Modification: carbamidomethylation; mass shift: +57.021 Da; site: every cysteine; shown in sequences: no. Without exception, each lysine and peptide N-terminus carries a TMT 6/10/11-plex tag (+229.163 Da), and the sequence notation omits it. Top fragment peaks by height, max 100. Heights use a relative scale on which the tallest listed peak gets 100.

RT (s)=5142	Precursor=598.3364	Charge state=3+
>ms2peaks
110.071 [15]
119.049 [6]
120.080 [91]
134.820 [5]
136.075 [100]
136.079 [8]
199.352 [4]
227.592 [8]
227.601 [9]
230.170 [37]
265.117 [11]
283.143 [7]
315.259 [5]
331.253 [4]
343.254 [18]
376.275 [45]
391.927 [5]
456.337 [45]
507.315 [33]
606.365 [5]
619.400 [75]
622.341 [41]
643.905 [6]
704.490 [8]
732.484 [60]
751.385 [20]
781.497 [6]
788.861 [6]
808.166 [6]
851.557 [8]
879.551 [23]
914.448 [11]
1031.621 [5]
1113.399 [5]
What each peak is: 120.080 imm F; 136.075 imm Y; 230.170 intact tag; 315.259 a1+; 343.254 b1+; 376.275 y1+; 456.337 b2+; 507.315 y2+; 619.400 b3+; 622.341 y3+; 704.490 a4+; 732.484 b4+; 751.385 y4+; 851.557 a5+; 879.551 b5+; 914.448 y5+
Best candidate: ILYLFYEDMK, probability 99%
Modified residues: only the fixed ones; Elemental formula: C81[13C]8H135N13[15N]2O21S; Calculated mass: 1791.9887 Da; Explained intensity: 84%; Bond coverage: 9 of 9; Order taken from the database: none

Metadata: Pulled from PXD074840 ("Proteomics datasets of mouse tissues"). Origin (species): Mus musculus. The sample: strain: C57BL/6N; sex: male and female mixed in TMT set. Digestion enzyme: trypsin. Tandem mass spectra were obtained on Orbitrap Exploris 240 by means of HCD fragmentation.